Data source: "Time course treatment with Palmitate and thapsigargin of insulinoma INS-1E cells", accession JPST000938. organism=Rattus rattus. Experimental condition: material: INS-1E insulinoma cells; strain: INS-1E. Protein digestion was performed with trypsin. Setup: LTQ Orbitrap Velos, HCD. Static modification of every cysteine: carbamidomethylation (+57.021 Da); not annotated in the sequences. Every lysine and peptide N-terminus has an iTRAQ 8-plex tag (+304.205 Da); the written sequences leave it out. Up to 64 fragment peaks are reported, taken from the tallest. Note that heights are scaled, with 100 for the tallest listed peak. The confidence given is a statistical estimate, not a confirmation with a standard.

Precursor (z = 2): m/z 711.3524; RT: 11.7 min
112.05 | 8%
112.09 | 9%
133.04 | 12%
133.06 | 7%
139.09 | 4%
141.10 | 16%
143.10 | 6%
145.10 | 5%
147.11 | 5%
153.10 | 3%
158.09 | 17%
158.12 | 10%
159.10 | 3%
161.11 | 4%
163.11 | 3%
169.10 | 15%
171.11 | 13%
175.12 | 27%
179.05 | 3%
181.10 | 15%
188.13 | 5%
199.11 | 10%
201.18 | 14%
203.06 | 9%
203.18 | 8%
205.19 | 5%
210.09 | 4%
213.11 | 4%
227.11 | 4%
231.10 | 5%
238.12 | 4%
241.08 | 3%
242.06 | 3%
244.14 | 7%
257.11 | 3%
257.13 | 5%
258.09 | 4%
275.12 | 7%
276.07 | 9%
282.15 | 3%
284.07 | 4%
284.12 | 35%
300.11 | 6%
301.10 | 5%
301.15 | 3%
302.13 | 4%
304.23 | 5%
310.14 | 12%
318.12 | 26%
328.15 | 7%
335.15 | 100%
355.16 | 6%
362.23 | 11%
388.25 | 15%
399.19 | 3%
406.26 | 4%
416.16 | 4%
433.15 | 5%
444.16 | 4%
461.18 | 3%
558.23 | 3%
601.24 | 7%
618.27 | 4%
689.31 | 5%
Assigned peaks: 335.15 -> y(2), 284.12 -> PAD internal, 175.12 -> y(1), 318.12 -> y(2)-17, 158.09 -> y(1)-17, 133.04 -> immonium C(cam), 310.14 -> PTE-18 internal, 112.09 -> immonium R-17, 601.24 -> y(5)-17, 328.15 -> PTE internal, 355.16 -> APAD internal, 689.31 -> y(6), 433.15 -> y(3)-17, 302.13 -> TEA internal, 618.27 -> y(5), 444.16 -> PADC internal, 406.26 -> b(1), 399.19 -> PTEA internal
Top candidate: TPTEAPADCR
Match confidence: 99%
Competing matches: none found
Modified residues: only the fixed ones | Formula: C51[13C]7H96N17[15N]O21S | Bond coverage: 5 of 9 | Protein match: E3 ubiquitin-protein ligase HUWE1 (Huwe1, P51593) | Residues: 11-20 | Precursor neutral mass: 1420.690 Da | Order not shown by the fragments: P2-E4, P6-D8